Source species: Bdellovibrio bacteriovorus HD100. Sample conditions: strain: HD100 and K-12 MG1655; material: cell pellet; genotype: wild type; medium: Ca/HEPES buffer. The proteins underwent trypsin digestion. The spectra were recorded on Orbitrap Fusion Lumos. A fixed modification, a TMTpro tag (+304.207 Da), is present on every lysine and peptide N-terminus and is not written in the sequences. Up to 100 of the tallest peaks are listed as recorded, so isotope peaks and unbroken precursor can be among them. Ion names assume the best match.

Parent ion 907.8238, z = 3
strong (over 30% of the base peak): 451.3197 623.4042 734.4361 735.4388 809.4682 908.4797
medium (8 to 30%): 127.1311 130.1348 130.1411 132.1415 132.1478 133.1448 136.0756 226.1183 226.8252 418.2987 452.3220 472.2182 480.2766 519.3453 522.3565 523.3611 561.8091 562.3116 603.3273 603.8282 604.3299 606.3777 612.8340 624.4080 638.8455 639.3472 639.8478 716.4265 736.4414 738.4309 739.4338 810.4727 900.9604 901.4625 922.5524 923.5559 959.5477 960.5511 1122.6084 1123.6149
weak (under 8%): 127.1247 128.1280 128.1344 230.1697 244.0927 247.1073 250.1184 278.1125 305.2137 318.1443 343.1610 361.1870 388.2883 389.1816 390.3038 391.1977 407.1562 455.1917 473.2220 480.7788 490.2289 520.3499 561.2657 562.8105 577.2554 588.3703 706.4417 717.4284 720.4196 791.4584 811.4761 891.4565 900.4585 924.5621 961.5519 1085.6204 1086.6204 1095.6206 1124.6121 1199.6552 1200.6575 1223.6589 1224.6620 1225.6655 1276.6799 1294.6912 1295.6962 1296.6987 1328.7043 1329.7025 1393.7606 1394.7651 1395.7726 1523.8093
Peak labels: 451.3197 = y1 +K; 522.3565 = y2 +A; 623.4042 = y3 +T; 738.4309 = y4 +D; 809.4682 = y5 +A; 922.5524 = y6 +I; 1085.6204 = y7 +Y; 1199.6552 = y8 +N; 1328.7043 = y9 +E; 418.2987 = b1 +I; 519.3453 = b2 +T; 606.3777 = b3 +S; 734.4361 = b4 +Q; 959.5477 = b6 +PQ; 1122.6084 = b7 +Y; 1223.6589 = b8 +T; 1294.6912 = b9 +A; 1393.7606 = b10 +V; 720.4196 = y4-H2O; 791.4584 = y5-H2O; 588.3703 = b3-H2O; 716.4265 = b4-H2O; 1276.6799 = b9-H2O; 390.3038 = a1; 706.4417 = a4; 226.1183 = int. QP; 244.0927 = int. EN; 250.1184 = int. NY-CO; 278.1125 = int. NY; 343.1610 = int. VEN; 389.1816 = int. PQY; 391.1977 = int. NYI; 407.1562 = int. ENY; 490.2289 = int. PQYT; 561.2657 = int. PQYTA; 136.0756 = imm Y; 305.2137 = tag ion; 127.1247 = reporter; 127.1311 = reporter; 128.1280 = reporter; 128.1344 = reporter; 130.1348 = reporter; 130.1411 = reporter; 132.1415 = reporter; 132.1478 = reporter; 133.1448 = reporter; 452.3220 = y1 iso1; 520.3499 = b2 iso1; 523.3611 = y2 iso1; 624.4080 = y3 iso1; 717.4284 = b4-H2O iso1; 735.4388 = b4 iso1; 736.4414 = b4 iso2; 739.4338 = y4 iso1; 810.4727 = y5 iso1; 811.4761 = y5 iso2; 923.5559 = y6 iso1; 924.5621 = y6 iso2; 960.5511 = b6 iso1; 961.5519 = b6 iso2; 1086.6204 = y7 iso1; 1123.6149 = b7 iso1; 1124.6121 = b7 iso2; 1200.6575 = y8 iso1; 1224.6620 = b8 iso1; 1225.6655 = b8 iso2; 1295.6962 = b9 iso1; 1296.6987 = b9 iso2; 1329.7025 = y9 iso1; 1394.7651 = b10 iso1; 1395.7726 = b10 iso2
Call: ITSQPQYTAVENYIADTAK 0.99
Monoisotopic mass: 2720.4518 Da
Bond coverage: 17 of 18
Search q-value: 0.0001
Taxon: Bdellovibrio bacteriovorus
Measured neutral mass: 2720.450 Da
Stretches of unproven order: P5-Q6